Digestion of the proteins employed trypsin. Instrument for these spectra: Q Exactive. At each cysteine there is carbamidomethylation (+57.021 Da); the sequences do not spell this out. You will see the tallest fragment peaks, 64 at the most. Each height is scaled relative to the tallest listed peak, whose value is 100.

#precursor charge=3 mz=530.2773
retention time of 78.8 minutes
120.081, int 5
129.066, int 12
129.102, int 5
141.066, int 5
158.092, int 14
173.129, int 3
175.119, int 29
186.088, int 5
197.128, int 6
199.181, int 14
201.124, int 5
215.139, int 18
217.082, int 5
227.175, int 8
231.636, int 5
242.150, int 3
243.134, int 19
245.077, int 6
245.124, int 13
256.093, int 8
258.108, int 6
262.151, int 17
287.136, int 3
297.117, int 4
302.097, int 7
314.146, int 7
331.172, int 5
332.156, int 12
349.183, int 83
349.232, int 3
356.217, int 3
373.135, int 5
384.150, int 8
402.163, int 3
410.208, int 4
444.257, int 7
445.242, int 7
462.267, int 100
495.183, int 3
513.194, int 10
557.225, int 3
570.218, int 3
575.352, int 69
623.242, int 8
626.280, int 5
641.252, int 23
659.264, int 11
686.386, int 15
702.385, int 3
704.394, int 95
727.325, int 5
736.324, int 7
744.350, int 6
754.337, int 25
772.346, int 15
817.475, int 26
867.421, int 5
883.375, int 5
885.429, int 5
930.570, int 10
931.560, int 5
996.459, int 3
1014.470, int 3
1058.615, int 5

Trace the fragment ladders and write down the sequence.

The neutral mass of the precursor (m/z 530.2773, 3+) is 1587.810 Da.

y ladder, read from the C-terminal end, beginning with water plus a proton (19.018):
y1 175.119: +156.101 = R
y2 262.151: +87.032 = S
y3 349.183: +87.032 = S
y4 462.267: +113.084 = L/I
y5 575.352: +113.085 = L/I
y6 704.394: +129.042 = E
y7 817.475: +113.081 = L/I
y8 930.570: +113.095 = L/I
y 1058.615: +128.045 = a gap that may be Q, or A + G (this step gives no order)
Last y ion to MH+: 530.20 = unidentified residues

The b ladder begins at 1.007 (a proton) and is read from the N-terminus:
b 129.066: +128.059 = a gap that may be Q, or A + G (this step gives no order)
b 186.088: +57.022 = G
b 287.136: +101.048 = T
b 402.163: +115.027 = D
b 659.264: +257.101 = a gap that may be A + W, or C(+57.02) + P, or E + Q (this step gives no order)
b 772.346: +113.082 = L/I
b 885.429: +113.083 = L/I
b 1014.470: +129.041 = E

The complement of y 1058.615 lies 129.05 from b 402.163: E

Sequence with mass gaps: (128.059 Da)GTDE(128.045 Da)LLELLSSR. I and L are not distinguished.

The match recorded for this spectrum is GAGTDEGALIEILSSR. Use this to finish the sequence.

128.059 Da is GA, whose residues add up to 128.059.
128.045 Da is GA, whose residues add up to 128.059.
Peptide mass: 1587.810 Da (calculated).

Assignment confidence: almost certain, 99%
Identified fragments: y4 462.267, y6 704.394, y3 349.183, y5 575.352, y1 175.119, y7 817.475, b9-18 754.337, b8-18 641.252, IE internal 243.134, IE-28 internal 215.139, y2 262.151, b9 772.346, y6-18 686.386, a3 158.092, LI-28 internal 199.181, y2-17 245.124, b2 129.066, y3-17 332.156, b8 659.264, b6-18 513.194, y8 930.570, LI internal 227.175, b5-18 384.150, DEG internal 302.097, y4-18 444.257, y4-17 445.242, a9 744.350, EGA internal 258.108, DE internal 245.077, y4(2+) 231.636, b10 885.429, b3 186.088, DEGA internal 373.135, TD internal 217.082, y3-18 331.172, y10 1058.615, b10-18 867.421, LS internal 201.124, b5 402.163, b11-18 996.459, GAL internal 242.150, LS-28 internal 173.129, LIE internal 356.217, b11 1014.470, b7-18 570.218, b4 287.136